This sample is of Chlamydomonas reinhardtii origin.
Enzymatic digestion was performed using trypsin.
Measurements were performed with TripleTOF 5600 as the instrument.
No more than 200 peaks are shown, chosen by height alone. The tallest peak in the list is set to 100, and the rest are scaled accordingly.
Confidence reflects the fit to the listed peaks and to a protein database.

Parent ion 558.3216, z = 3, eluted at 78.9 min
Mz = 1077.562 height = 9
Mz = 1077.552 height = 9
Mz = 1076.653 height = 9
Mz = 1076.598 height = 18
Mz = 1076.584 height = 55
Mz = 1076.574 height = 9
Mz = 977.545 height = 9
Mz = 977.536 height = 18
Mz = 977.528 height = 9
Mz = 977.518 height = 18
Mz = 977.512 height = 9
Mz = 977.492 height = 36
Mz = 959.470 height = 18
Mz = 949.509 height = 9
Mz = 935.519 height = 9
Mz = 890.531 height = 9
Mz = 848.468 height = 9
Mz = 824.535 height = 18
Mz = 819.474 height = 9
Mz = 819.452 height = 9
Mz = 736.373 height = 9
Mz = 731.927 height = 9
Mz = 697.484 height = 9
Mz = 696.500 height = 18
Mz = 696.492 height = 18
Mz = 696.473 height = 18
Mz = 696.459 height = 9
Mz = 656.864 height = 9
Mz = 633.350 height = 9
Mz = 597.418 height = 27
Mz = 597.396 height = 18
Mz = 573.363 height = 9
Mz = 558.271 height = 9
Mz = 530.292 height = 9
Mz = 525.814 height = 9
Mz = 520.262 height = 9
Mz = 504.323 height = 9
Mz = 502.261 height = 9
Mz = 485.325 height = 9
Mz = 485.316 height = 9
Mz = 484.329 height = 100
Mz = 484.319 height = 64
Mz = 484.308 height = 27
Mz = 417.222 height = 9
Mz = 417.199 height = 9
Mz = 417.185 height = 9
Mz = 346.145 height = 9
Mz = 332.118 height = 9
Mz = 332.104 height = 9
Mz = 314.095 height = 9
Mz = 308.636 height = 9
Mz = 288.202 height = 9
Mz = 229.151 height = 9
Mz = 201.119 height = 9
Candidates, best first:
- LPPPVEESQVLPVLR 0.90
Mods: none
Share of listed intensity explained: 33%
Bonds covered: 8 of 14
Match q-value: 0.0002
Protein match: Acetolactate synthase (CHLRE_09g386758v5, O22547)
Residues: 281-295
Measured neutral mass: 1671.943 Da
Stretches of unproven order: L1-P2, P3-V5, E7-S8, P12-V13, L14-R15
Peak assignments:
288.202	y2
484.329	y4
597.418	y5
696.473	y6
824.535	y7
731.927	y13^2
504.323	b5
633.350	b6
977.492	b9
1076.574	b10
959.470	b9-H2O
949.509	a9